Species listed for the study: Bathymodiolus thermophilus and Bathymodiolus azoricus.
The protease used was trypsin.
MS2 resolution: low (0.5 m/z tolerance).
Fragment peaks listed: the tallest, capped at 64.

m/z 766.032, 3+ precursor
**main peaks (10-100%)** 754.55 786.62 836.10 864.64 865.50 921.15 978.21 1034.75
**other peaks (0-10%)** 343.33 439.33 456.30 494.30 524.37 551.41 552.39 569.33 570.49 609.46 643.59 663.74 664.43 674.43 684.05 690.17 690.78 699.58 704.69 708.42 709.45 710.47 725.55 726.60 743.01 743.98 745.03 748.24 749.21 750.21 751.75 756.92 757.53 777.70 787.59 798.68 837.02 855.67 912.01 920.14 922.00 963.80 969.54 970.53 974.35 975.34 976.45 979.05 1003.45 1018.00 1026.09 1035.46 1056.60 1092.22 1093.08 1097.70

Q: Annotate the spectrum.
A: 864.64 is y17(2+) | 786.62 is y15(2+) | 921.15 is y18(2+) | 978.21 is y19(2+) | 836.10 is y16(2+) | 1034.75 is y20(2+) | 743.01 is y14(2+) | 690.17 is y20(3+) or y13-18(2+) | 569.33 is b5 | 456.30 is b4 | 1092.22 is y21(2+) | 708.42 is b7-17 | 699.58 is y13(2+) | 663.74 is y12(2+) | 570.49 is b5 13C | 725.55 is b7

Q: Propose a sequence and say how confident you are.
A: LDLNLGVSSAGEHGSYSDAFTR (confidence 0.99)

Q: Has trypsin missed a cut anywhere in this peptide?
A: No site was missed.

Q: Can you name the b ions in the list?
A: b4, b5 and b7.